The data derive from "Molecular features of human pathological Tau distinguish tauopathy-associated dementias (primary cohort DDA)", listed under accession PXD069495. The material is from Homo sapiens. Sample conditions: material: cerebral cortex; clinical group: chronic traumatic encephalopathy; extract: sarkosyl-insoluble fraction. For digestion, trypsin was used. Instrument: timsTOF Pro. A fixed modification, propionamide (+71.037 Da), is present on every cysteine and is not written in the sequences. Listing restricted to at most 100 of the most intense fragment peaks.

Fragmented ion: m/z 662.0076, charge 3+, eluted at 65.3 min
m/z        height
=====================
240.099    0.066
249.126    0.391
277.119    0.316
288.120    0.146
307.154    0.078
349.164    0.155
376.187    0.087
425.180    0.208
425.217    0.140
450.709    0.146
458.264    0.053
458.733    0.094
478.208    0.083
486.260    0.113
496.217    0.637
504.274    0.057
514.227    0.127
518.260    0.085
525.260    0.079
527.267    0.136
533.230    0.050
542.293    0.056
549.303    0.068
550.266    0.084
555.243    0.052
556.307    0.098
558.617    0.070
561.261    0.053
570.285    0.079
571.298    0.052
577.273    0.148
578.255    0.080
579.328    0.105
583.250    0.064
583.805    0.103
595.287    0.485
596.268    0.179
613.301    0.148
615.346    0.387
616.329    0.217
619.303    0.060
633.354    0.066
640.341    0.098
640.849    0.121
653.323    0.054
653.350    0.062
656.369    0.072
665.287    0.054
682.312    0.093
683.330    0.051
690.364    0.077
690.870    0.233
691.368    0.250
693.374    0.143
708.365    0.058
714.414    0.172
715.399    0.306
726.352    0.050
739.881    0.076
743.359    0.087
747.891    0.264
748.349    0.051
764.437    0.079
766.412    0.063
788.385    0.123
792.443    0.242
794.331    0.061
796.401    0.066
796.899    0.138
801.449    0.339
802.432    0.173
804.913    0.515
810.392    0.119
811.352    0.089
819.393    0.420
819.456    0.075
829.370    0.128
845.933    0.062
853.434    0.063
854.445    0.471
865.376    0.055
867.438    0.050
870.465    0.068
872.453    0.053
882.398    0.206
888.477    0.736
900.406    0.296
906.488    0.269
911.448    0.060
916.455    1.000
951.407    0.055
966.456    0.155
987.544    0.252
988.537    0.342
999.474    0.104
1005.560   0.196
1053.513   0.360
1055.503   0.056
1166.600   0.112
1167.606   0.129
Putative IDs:
1. FEVNNTILHPEIVECR (prob. 99%)
Precursor mass error: +6.3 ppm
Matched intensity: 36%
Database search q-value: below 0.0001
From protein: Xaa-Pro dipeptidase (PEPD, P12955)
Taxon: Homo sapiens
Order not fixed by the main ion series: F1-E2, C15-R16
Assignments: 349.164 y2 +CR | 478.208 y3 +E | 577.273 y4 +V | 690.364 y5 +I | 819.393 y6 +E | 916.455 y7 +P | 458.733 y7^2 | 1053.513 y8 +H | 527.267 y8^2 | 1166.600 y9 +L | 583.805 y9^2 | 640.341 y10^2 +I | 690.870 y11^2 +T | 747.891 y12^2 +N | 804.913 y13^2 +N | 854.445 y14^2 +V | 277.119 b2 +FE | 376.187 b3 +V | 518.260 y8-H2O^2 | 796.401 y13-NH3^2 | 845.933 y14-NH3^2 | 249.126 a2 | 640.849 y10^2 M+1 | 691.368 y11^2 M+1 | 1167.606 y9 M+1